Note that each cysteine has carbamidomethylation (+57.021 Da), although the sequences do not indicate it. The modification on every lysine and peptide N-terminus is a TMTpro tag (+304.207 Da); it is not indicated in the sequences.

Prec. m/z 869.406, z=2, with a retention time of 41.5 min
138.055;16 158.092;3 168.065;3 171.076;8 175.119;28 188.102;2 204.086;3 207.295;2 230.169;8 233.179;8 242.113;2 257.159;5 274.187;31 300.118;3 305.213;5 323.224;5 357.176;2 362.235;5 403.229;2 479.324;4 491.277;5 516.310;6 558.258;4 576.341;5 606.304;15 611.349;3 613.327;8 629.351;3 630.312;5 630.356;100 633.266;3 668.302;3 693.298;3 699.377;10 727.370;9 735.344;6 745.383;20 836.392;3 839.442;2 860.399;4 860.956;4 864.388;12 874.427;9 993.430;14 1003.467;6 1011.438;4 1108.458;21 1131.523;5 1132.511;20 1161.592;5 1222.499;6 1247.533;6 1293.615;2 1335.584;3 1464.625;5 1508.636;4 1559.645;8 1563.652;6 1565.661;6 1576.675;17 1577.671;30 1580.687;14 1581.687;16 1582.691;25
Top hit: GEDEEEN[Deamidated]NLEVR (confidence 99%)
PTMs: deamidation on N7 | Organism: Homo sapiens | Stretches of unproven order: none
Ions assigned:
| m/z | ion |
|---|---|
| 175.119 | y1 |
| 274.187 | y2 |
| 403.229 | y3 |
| 516.310 | y4 |
| 630.356 | y5 |
| 745.383 | y6 |
| 874.427 | y7 |
| 1003.467 | y8 |
| 1132.511 | y9 |
| 1247.533 | y10 |
| 362.235 | b1 |
| 491.277 | b2 |
| 606.304 | b3 |
| 735.344 | b4 |
| 864.388 | b5 |
| 993.430 | b6 |
| 1108.458 | b7 |
| 1222.499 | b8 |
| 1335.584 | b9 |
| 1464.625 | b10 |
| 158.092 | y1-NH3 |
| 257.159 | y2-NH3 |
| 613.327 | y5-NH3 |
| 727.370 | y6-H2O |
| 836.392 | a5 |
| 860.399 | precursor-H2O++ |
| 357.176 | int. NLE |
| 305.213 | intact tag |

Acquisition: Species: Homo sapiens. The digestion used trypsin. Spectra were acquired by HCD fragmentation; the instrument was Orbitrap Exploris 480.